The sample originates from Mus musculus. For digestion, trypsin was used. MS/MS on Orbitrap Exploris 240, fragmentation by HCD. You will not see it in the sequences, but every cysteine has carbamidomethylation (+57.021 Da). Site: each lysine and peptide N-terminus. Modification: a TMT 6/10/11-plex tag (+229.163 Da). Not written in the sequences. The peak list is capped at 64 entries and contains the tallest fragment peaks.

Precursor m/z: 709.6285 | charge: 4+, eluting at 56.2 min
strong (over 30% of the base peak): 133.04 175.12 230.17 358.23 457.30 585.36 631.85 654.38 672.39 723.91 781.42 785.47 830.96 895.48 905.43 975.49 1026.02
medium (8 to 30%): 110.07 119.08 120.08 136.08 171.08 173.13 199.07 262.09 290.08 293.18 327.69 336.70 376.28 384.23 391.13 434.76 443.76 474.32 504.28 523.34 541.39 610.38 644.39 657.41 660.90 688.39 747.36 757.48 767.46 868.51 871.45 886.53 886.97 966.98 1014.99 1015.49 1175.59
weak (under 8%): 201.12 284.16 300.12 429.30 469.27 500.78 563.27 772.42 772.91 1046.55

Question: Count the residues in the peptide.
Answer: The peptide is 21 residues long.

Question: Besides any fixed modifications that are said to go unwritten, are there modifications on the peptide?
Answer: No, none.

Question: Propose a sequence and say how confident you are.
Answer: QVQSLTCEVDALKGTNESLER
ID confidence: secure, 99%

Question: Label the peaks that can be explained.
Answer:
175.12  y1+
504.28  y4+
747.36  y6+
905.43  y8+
631.85  y9++
688.39  y10++
723.91  y11++
781.42  y12++
830.96  y13++
895.48  y14++
975.49  y15++
1026.02  y16++
358.23  b1+
457.30  b2+
585.36  b3+
672.39  b4+
785.47  b5+
886.53  b6+
1046.55  b7+
1175.59  b8+
772.42  y12-H2O++
772.91  y12-NH3++
966.98  y15-NH3++
654.38  b4-H2O+
767.46  b5-H2O+
868.51  b6-H2O+
429.30  a2+
644.39  a4+
757.48  a5+
173.13  int(SL-CO)
201.12  int(SL)
262.09  int(TC)
290.08  int(CE)
391.13  int(TCE)
657.41  int(DALK)
133.04  immonium C(cam)
230.17  intact tag